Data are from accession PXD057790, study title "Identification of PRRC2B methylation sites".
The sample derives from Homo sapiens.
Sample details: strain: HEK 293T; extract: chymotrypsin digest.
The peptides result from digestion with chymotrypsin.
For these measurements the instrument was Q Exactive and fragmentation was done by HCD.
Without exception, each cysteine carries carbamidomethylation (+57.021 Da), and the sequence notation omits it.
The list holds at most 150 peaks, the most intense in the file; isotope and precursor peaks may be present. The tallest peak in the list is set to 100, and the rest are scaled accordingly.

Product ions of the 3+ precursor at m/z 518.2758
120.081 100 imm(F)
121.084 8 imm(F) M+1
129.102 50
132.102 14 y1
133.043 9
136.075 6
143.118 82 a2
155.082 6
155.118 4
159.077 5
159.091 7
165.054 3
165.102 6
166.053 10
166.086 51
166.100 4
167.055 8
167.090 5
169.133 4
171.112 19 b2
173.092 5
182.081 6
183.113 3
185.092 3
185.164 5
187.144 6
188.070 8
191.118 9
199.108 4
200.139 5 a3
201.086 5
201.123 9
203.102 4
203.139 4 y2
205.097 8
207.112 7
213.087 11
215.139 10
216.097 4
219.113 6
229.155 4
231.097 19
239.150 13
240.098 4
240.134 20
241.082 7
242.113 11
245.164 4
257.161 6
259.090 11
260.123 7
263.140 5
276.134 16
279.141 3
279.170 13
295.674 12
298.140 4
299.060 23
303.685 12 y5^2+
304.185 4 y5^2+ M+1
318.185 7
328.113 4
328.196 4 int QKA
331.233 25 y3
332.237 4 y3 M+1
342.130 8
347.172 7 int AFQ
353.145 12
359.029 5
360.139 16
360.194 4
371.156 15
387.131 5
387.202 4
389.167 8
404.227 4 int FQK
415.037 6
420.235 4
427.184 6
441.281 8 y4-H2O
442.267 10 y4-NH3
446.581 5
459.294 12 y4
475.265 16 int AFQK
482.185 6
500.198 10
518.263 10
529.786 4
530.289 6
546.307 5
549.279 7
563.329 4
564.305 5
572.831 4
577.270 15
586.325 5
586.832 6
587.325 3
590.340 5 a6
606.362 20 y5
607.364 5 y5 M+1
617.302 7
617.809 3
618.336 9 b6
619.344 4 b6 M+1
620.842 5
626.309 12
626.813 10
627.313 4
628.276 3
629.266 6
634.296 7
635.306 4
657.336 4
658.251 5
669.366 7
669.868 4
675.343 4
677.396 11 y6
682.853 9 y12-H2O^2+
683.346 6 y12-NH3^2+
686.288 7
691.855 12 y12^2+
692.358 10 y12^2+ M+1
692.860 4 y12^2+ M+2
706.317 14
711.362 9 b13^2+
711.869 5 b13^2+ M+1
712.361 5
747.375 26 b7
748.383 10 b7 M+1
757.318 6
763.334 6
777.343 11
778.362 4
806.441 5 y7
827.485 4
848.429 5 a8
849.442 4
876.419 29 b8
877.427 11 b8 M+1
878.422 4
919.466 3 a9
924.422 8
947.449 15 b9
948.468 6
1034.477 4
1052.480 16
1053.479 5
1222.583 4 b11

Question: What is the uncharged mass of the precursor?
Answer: It comes to 1551.806 Da, via (m/z − 1.00728) × 3.

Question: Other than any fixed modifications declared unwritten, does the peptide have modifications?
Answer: None.

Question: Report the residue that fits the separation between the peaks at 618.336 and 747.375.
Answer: Between the peaks lies a gap of 129.039, matching glutamate (E), for which the residue mass is 129.043.

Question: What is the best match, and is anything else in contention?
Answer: GIGRSFEEAFQKAL (very high, 99%)

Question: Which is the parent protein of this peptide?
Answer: Multifunctional protein CAD (CAD, P27708), residues 767 to 780.

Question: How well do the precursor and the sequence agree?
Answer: The m/z calculates to 518.2755, so the error is +0.7 ppm.

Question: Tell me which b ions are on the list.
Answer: b2, b6, b7, b8, b9, b11 and b13.